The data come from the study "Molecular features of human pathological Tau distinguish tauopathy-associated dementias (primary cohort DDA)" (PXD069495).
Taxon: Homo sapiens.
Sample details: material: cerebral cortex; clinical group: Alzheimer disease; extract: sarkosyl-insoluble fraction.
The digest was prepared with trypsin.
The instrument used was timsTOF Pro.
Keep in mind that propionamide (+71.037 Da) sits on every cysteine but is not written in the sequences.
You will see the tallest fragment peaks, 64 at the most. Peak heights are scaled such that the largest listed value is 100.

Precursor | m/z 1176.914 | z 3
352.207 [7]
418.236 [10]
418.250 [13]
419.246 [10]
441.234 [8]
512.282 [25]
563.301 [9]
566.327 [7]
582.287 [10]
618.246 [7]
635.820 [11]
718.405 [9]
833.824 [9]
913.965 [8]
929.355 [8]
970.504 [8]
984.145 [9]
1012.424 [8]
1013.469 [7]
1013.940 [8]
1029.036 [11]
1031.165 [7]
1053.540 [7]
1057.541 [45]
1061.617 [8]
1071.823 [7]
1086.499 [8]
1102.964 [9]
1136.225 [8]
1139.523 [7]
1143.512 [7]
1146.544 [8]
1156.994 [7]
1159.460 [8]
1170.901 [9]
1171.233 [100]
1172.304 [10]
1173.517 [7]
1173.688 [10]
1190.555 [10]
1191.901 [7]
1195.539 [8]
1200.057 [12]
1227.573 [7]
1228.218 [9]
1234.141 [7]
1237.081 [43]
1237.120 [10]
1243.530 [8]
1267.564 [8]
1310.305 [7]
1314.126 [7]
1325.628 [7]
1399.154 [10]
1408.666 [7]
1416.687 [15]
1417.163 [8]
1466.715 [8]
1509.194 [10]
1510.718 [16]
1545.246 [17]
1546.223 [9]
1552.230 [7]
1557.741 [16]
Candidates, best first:
* QGAALASVGQLHLAWHEGLDQCDPGWLADGSVR	about even, 60%
Interpreted peaks: 1171.23 prec-17^3 | 1057.54 y10 | 512.28 b6 | 418.24 y4 | 1509.19 y27^2 | 582.29 b7-17 | 1170.90 prec-18^3 | 970.50 b19^2 | 913.97 b18^2 | 1227.57 b23-18^2 | 1013.47 y18^2